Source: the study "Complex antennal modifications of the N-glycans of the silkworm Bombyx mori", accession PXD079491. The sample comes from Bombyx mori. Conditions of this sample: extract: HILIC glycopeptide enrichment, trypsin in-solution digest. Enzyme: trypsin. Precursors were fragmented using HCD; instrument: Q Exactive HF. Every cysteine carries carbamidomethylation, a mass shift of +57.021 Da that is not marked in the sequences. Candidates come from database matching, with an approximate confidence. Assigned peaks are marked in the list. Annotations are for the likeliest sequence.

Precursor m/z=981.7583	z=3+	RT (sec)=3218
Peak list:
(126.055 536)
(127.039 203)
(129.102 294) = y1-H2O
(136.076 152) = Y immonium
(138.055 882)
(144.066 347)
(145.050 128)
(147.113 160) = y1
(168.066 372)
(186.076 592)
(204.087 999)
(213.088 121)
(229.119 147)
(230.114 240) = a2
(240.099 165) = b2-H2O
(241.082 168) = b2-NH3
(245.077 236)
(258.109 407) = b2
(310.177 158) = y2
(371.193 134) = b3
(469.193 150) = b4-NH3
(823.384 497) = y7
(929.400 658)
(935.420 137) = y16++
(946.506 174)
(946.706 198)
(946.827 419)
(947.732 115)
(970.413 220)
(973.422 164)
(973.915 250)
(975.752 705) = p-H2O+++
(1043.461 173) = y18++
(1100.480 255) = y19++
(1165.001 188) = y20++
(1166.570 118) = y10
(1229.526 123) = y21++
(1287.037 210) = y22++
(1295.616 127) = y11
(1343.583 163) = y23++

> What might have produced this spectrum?
QEIDEENSEENTTEETNKPDEATYK
Assignment confidence: very high, 99%
Other contenders: n/a

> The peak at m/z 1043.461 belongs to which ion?
The signal at m/z 1043.461 corresponds to y18++, namely the last 18 residues (SEENTTEETNKPDEATYK), charge 2+.

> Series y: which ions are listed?
y1, y2, y7, y10, y11, y16, y18, y19, y20, y21, y22 and y23.

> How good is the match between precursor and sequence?
The calculated m/z equals 981.7548; accordingly, the error equals +3.6 ppm.

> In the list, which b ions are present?
b2 and b3.